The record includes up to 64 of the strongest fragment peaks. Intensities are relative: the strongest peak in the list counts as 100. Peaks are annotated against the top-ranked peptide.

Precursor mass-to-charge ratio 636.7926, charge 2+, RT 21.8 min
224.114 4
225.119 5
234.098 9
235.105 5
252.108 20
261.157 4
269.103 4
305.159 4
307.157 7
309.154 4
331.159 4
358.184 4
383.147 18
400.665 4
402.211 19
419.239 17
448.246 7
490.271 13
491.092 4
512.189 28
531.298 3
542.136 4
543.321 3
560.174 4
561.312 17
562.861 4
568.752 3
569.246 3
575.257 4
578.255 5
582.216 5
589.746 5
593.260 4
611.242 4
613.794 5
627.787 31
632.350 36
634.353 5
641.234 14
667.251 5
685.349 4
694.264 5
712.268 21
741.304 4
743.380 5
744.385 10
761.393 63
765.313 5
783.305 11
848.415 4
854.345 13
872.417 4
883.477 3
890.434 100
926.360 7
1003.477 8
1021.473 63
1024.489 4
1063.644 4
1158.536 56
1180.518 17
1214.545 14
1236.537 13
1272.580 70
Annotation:
419.239 → y3 +PFR
490.271 → y4 +A
561.312 → y5 +A
632.350 → y6 +A
761.393 → y7 +E
890.434 → y8 +E
1021.473 → y9 +M
1158.536 → y10 +H
252.108 → b3 +GGH
383.147 → b4 +M
512.189 → b5 +E
641.234 → b6 +E
712.268 → b7 +A
783.305 → b8 +A
854.345 → b9 +A
305.159 → y2-NH3
402.211 → y3-NH3
743.380 → y7-H2O
872.417 → y8-H2O
234.098 → b3-H2O
694.264 → b7-H2O
224.114 → a3
627.787 → precursor-H2O^2
1272.580 → precursor
269.103 → int HM
Putative IDs: {"GGHMEEAAAPFR": 0.99}
Molecular formula: C54H81N17O17S
Calculated mass: 1271.5717 Da
Intensity explained: 75%
Protein: Complement component c3b, tandem duplicate 2 (LOC109047018, A0A8C2FSH7)

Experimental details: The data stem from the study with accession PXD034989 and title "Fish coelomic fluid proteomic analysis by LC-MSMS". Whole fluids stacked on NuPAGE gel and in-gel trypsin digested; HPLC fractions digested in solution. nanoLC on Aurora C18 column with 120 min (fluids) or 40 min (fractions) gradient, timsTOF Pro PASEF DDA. Enzymatic digestion was performed using trypsin. Spectrometer: timsTOF Pro.